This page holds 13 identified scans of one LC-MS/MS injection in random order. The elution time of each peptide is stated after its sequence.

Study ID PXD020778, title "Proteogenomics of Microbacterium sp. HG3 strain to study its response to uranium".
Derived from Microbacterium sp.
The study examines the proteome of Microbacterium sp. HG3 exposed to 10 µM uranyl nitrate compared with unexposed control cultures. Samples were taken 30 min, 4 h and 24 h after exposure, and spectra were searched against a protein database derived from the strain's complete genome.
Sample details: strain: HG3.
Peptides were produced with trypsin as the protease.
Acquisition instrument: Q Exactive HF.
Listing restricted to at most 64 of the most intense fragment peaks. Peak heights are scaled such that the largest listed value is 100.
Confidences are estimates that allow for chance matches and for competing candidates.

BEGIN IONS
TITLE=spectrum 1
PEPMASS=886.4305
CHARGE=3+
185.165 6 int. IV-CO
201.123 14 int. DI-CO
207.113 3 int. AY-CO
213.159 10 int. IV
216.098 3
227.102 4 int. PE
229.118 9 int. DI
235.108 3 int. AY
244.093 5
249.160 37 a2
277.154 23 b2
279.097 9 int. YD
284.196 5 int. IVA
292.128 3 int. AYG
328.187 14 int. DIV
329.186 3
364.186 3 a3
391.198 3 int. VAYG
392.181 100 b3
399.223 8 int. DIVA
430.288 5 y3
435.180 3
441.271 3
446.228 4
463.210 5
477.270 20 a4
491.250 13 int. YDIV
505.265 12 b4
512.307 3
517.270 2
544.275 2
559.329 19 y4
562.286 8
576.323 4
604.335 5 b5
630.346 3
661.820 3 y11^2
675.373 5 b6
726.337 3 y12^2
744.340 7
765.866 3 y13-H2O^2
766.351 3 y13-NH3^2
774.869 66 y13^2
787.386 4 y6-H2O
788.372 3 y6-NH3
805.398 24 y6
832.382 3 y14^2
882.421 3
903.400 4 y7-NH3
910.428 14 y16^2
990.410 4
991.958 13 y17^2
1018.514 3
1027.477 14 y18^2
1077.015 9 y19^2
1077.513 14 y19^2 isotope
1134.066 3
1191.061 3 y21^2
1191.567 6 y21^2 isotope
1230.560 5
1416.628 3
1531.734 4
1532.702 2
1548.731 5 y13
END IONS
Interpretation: LYDIVAYGVDPETSTIDMDEVRR 99%
Elution time: 83.2 minutes

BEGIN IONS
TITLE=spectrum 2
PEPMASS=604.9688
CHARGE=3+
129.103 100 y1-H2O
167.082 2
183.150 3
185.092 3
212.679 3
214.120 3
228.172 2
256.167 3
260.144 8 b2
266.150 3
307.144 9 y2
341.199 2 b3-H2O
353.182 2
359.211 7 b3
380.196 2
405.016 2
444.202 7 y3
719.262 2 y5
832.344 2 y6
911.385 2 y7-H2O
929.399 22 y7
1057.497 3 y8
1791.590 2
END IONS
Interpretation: MKVNPSVKPIC[+57.0215]DHC[+57.0215]K 99%
Elution time: 9.9 minutes

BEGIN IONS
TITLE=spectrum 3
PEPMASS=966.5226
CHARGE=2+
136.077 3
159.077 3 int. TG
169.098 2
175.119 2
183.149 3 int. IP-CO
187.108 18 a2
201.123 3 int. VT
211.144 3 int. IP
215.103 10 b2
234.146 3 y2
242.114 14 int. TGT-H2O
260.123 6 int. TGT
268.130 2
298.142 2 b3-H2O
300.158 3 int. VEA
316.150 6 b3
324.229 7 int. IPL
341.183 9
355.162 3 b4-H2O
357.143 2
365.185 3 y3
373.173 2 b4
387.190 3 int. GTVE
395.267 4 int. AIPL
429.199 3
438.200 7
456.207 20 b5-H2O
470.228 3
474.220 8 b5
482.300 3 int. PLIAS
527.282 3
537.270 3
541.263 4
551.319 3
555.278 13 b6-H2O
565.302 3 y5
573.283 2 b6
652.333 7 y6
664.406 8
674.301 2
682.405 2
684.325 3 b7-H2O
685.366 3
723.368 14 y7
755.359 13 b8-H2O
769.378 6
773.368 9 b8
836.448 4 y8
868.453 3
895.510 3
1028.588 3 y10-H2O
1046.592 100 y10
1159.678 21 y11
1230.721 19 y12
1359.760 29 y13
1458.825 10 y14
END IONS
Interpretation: DVTGTVEAIPLIASSIMSK 99%
Elution time: 125.7 minutes

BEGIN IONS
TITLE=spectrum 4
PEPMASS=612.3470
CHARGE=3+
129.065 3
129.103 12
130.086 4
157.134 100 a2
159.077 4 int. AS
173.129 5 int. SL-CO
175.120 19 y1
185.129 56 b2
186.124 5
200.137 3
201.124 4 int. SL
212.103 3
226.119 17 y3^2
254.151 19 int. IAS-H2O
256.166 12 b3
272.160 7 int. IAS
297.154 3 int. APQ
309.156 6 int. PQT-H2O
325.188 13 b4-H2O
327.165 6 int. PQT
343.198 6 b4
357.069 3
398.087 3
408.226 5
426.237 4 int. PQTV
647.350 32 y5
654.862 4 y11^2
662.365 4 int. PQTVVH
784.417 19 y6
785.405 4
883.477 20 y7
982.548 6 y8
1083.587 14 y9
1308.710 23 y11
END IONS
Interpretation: AIASLAPQTVVHPVFER 99%
Elution time: 63.5 minutes

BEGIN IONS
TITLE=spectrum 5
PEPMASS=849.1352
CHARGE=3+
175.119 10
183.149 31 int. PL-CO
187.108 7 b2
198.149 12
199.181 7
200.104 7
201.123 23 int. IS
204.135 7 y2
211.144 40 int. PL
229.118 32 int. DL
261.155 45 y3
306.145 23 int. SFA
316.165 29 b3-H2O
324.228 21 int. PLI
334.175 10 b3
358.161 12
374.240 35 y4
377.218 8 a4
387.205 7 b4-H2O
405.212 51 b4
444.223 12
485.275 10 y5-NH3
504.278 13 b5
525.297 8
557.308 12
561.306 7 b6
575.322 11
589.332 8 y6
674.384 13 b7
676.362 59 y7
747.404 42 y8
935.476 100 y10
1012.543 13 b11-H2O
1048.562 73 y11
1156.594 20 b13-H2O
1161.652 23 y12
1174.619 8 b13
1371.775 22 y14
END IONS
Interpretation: VSFAVGIADLGGSPLIISTASSQLGGK 99%
Elution time: 112.9 minutes

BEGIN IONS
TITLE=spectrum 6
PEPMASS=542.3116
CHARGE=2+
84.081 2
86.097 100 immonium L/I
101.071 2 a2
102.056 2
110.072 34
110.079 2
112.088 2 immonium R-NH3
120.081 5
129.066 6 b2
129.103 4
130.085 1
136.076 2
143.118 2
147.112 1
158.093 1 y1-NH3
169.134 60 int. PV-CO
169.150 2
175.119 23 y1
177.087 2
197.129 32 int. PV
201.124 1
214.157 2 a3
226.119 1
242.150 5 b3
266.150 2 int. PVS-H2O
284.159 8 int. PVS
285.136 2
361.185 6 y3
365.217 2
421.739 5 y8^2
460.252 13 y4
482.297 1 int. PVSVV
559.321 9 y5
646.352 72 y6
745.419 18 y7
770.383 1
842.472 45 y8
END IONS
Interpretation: AGLPVSVVADR 99%
Elution time: 48.6 minutes

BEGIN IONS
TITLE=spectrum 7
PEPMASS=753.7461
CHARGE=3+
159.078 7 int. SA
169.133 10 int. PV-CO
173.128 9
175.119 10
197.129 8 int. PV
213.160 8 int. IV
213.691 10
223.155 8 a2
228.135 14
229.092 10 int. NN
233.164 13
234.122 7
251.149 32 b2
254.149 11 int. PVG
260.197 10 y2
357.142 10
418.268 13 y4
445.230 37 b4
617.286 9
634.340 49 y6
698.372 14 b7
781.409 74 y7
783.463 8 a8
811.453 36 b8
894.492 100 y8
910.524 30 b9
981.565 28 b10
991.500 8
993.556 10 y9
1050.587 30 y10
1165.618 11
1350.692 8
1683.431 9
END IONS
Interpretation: LHGHPVGIVANNGVLFSESALK 99%
Elution time: 60.3 minutes

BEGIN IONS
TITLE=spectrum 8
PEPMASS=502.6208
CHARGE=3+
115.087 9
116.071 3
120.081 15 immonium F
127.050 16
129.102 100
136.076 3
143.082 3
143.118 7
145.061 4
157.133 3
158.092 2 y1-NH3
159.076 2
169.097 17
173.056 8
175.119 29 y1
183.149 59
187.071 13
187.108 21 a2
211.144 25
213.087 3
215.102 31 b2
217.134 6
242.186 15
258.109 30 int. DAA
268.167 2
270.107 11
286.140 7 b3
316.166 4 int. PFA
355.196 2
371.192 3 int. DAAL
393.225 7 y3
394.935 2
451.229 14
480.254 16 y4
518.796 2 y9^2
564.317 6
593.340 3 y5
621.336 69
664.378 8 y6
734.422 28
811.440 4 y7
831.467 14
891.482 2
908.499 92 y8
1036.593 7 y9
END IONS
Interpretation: VDAALKPFALSFAR 99%
Elution time: 74.3 minutes

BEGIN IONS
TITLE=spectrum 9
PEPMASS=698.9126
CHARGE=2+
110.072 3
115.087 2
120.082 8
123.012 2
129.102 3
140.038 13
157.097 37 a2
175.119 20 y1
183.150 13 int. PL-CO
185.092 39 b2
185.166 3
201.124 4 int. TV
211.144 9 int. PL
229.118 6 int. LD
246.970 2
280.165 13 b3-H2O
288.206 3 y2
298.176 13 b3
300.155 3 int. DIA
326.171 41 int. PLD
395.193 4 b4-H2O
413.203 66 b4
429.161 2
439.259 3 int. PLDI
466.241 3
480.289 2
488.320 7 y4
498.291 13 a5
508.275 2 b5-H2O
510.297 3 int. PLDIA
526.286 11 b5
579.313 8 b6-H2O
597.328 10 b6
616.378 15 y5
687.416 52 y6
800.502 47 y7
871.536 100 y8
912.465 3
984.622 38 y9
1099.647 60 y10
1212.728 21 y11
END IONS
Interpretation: SPLDIALAQTVLR 99%
Elution time: 97.1 minutes

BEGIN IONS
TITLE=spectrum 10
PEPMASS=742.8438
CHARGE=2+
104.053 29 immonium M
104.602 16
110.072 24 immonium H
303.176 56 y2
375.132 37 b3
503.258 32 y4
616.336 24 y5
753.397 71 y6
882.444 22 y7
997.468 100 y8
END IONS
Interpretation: MDQLDEHLAEQR 99%
Elution time: 28.4 minutes

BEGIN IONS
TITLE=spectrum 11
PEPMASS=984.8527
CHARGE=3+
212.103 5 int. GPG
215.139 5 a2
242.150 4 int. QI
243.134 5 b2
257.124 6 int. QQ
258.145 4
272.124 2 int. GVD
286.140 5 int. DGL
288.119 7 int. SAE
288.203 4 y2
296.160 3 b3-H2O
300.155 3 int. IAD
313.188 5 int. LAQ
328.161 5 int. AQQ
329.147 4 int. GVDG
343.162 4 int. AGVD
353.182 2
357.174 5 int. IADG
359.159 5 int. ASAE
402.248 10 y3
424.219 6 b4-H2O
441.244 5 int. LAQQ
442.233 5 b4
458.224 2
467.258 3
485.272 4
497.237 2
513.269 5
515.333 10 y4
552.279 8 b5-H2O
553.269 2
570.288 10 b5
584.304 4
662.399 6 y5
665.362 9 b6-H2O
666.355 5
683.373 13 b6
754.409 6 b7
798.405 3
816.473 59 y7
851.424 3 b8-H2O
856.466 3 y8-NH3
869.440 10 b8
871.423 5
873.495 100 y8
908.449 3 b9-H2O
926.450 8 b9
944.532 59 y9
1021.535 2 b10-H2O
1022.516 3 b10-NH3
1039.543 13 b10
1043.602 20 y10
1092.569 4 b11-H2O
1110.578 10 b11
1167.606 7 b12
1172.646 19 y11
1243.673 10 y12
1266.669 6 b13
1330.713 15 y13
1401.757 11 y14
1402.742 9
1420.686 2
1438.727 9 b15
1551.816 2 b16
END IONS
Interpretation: ELAQQIADGLAGVDGIASAEVAGPGFINIR 99%
Elution time: 123.2 minutes

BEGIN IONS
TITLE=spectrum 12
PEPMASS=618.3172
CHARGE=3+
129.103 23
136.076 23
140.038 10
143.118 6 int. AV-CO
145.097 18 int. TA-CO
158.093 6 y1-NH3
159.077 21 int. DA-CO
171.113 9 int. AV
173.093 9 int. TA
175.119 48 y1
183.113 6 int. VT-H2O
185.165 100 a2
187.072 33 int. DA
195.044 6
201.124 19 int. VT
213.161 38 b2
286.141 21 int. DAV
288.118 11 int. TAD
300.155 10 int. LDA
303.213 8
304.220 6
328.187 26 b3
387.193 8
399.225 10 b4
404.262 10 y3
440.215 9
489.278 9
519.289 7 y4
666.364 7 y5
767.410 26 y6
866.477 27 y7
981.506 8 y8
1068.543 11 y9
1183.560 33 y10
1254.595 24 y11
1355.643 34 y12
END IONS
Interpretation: VLDAVTADSDVTFDKTR 99%
Elution time: 48.9 minutes

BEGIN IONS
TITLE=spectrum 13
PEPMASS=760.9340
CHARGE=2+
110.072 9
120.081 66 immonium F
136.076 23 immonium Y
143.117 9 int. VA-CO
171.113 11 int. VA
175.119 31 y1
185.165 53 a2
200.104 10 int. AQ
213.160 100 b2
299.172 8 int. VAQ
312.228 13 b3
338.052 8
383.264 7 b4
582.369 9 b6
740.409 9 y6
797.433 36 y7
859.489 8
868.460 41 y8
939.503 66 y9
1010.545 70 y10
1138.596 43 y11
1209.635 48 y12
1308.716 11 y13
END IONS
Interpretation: VLVAQAAAGFAAYLR 99%
Elution time: 95.9 minutes